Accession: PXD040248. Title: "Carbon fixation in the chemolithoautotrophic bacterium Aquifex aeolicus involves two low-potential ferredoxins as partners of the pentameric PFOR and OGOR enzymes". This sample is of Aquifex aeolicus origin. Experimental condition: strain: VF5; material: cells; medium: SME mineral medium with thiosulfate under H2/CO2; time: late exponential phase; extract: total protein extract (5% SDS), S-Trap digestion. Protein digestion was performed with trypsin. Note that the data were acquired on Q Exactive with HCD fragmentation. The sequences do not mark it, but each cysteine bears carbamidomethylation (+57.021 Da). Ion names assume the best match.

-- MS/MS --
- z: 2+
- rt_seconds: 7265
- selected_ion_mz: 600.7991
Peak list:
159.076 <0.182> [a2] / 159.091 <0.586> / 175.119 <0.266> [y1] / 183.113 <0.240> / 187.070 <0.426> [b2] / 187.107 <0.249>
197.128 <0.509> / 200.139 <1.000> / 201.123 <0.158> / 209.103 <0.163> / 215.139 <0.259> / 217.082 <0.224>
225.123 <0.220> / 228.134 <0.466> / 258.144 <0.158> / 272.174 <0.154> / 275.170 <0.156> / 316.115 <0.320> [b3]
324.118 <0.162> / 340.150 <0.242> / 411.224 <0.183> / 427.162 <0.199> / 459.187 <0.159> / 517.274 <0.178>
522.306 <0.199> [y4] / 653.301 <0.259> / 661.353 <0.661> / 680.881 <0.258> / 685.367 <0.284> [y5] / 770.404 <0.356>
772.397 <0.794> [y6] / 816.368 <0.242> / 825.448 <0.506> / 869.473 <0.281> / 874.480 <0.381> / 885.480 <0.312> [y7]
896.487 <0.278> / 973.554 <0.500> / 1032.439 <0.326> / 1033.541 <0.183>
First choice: ADELSYLSFR
Probability: 99%
Modified residues: none | Chemical formula: C54H81N13O18 | Monoisotopic mass: 1199.5823 Da | Precursor error: +1.2 ppm | Species: Aquifex aeolicus | Neutral mass: 1199.584 Da | Order not shown by the fragments: A1-D2, L7-F9